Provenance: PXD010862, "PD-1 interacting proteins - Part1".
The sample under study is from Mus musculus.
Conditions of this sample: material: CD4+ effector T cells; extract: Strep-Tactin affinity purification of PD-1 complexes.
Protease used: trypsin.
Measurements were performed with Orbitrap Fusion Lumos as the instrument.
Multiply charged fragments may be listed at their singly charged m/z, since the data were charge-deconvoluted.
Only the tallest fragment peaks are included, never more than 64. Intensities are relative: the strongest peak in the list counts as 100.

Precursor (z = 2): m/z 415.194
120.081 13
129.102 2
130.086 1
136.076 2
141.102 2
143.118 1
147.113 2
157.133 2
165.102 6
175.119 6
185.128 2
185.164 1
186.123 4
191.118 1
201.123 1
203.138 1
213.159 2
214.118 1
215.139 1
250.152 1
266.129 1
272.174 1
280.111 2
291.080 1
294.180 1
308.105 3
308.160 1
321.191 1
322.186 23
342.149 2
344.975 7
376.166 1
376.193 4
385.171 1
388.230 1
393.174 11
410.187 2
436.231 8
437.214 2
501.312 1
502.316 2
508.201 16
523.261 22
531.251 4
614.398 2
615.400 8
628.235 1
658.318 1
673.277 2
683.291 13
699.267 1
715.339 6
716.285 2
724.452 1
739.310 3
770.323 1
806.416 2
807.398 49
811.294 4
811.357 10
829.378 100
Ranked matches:
- LAADDFR and a sodium ion in place of a proton (+21.982 Da), position not fixed by the fragments	90%
Measured neutral mass: 828.373 Da
Fragment annotation: {"175.119": "y1", "322.186": "y2", "437.214": "y3", "185.128": "b2", "393.174": "b4", "508.201": "b5", "628.235": "y5-NH3", "699.267": "y6-NH3", "157.133": "a2", "829.378": "p", "120.081": "Imm-F"}